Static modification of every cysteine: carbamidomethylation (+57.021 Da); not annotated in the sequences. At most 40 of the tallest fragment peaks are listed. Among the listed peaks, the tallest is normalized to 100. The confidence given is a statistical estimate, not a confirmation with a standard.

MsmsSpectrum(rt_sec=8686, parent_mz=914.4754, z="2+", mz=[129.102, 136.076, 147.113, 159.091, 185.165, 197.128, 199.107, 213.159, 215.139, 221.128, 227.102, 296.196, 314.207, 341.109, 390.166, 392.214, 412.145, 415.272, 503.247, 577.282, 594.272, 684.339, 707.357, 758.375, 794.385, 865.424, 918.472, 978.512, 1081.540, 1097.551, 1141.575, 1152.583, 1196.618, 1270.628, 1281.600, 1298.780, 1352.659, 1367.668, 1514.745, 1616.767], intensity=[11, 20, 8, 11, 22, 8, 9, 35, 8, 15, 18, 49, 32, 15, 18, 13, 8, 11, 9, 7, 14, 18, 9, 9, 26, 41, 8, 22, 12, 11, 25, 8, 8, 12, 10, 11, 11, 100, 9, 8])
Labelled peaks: 147.113 (y1) | 392.214 (y4) | 594.272 (y6) | 707.357 (y7) | 794.385 (y8) | 865.424 (y9) | 978.512 (y10) | 1141.575 (y11) | 1270.628 (y12) | 1367.668 (y13) | 684.339 (y13^2) | 1514.745 (y14) | 213.159 (b2) | 314.207 (b3) | 129.102 (y1-H2O) | 296.196 (b3-H2O) | 185.165 (a2) | 197.128 (LT-H2O internal) | 199.107 (PE-CO internal) | 215.139 (LT internal) | 227.102 (PE internal) | 390.166 (PEY internal) | 503.247 (PEYI internal) | 136.076 (imm. Y)
Ranking:
* VLTFPEYIASLSDSGTK (prob. 99%)
Modified residues: none | Calculated monoisotopic mass: 1826.9302 Da | Precursor mass error: +3.3 ppm | Share of listed intensity explained: 77% | Bond coverage: 12 of 16 | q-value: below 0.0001 | Measured neutral mass: 1826.936 Da

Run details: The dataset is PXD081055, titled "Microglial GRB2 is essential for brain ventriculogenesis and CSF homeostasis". Organism: Mus musculus. Sample conditions: material: whole brain; genotype: wild type (Grb2 fl/fl control). The protease used was trypsin. Instrument = Q Exactive Plus; fragmentation = HCD.